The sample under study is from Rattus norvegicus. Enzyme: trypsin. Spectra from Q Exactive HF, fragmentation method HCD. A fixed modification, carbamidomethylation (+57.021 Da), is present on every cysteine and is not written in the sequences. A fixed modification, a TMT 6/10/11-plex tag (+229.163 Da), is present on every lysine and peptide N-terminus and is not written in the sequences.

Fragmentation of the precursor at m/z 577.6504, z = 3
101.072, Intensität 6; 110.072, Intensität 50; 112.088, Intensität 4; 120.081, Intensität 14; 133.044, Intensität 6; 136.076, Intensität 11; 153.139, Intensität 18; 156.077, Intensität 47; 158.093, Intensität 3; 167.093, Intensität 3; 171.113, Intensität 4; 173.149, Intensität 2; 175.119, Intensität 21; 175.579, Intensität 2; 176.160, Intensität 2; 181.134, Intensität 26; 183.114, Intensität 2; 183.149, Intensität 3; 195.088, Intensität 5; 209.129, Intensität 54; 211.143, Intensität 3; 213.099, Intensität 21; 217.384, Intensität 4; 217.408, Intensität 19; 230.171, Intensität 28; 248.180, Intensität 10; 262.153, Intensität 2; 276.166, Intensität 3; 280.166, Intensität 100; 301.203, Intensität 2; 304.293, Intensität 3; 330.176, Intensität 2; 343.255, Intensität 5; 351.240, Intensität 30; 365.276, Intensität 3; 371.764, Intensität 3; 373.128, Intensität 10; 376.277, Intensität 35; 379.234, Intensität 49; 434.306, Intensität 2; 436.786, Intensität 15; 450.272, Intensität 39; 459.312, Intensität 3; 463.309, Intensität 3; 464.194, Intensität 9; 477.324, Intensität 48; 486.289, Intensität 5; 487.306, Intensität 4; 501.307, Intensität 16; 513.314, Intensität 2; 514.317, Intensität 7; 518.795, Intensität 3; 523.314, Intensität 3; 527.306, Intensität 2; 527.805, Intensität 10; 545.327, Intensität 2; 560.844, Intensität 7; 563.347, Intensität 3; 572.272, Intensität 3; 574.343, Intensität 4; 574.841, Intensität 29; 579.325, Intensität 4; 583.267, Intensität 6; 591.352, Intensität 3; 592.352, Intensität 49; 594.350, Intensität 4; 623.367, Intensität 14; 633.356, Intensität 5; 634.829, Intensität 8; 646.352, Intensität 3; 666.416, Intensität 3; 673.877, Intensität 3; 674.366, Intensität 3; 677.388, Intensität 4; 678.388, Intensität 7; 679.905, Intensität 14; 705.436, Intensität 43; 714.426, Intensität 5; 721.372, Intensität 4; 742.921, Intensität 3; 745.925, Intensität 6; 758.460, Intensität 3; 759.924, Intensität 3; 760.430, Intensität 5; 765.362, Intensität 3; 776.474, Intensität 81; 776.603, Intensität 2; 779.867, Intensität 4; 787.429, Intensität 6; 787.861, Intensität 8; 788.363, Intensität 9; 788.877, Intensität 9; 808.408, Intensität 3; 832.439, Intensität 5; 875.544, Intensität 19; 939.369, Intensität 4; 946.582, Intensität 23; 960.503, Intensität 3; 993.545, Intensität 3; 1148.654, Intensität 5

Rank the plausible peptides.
{"AKVDEFPLCGH": 0.99}

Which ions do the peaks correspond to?
imm H = 110.072, imm F = 120.081, imm C(cam) = 133.044, y1 = 156.077, y2-18 = 195.088, y2 = 213.099, tag ion = 230.171, y3 = 373.128, b4^2+ = 436.786, b5^2+ = 501.307, b6^2+ = 574.841, y5 = 583.267, b7^2+ = 623.367, b8^2+ = 679.905, b9^2+ = 759.924, b9^2+ 13C = 760.430

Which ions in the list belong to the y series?
y1, y2, y3 and y5.

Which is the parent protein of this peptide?
Large ribosomal subunit protein uL16 (Rpl10, Q6PDV7), residues 41 to 51; the same sequence is also encoded elsewhere (other genes: 2).

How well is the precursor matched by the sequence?
Calc. m/z 577.6482, error +3.8 ppm.

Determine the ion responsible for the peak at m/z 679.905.
m/z 679.905 is b8^2+: the first 8 residues (AKVDEFPL), charge 2+.